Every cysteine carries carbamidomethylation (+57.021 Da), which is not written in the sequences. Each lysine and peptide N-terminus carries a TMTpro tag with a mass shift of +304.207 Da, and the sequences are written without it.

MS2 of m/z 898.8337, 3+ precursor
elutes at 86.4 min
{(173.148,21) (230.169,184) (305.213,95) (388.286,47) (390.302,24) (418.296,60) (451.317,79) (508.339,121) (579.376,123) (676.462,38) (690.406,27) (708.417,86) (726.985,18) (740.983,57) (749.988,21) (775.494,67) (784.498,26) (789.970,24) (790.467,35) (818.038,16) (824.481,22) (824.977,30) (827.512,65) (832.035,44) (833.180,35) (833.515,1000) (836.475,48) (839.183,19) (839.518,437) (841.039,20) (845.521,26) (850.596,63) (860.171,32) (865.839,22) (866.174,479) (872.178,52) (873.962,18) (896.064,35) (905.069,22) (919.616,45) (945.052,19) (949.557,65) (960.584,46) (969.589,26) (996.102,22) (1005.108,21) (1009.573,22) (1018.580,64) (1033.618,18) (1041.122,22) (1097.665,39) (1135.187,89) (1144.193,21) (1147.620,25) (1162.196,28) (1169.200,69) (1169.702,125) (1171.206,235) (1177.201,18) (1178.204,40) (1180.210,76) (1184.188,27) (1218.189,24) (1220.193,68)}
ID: LKS[Phospho]KES[Phospho]LQEAGK (confidence 0.99)
Mods: phosphorylation on S3 and phosphorylation on S6; Molecular formula: C88[13C]28H202N20[15N]8O38P2; Theoretical neutral mass: 2693.4912 Da; Mass error: -4.4 ppm; Share of listed intensity explained: 34%; Cleavages seen: 9 of 11; Measured neutral mass: 2693.479 Da
Interpreted peaks:
- 305.213: cleaved tag
- 390.302: a1
- 418.296: b1
- 451.317: y1
- 508.339: y2
- 579.376: y3
- 676.462: b4-H3PO4++
- 690.406: y4-H2O
- 708.417: y4
- 740.983: b5-H3PO4++
- 789.970: b5++
- 790.467: y9-H3PO4++
- 824.481: b6-H3PO4++
- 824.977: b6-H3PO4++ isotope
- 836.475: y5
- 850.596: b2
- 866.174: precursor-H3PO4+++
- 873.962: y10-H3PO4++
- 919.616: b3-H3PO4
- 945.052: b8-H3PO4++
- 949.557: y6
- 1009.573: b9-H3PO4++
- 1018.580: y7-H3PO4
- 1147.620: y8-H3PO4

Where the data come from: Conditions of this sample: fraction: 6. Protease for the digest: trypsin. These are HCD spectra.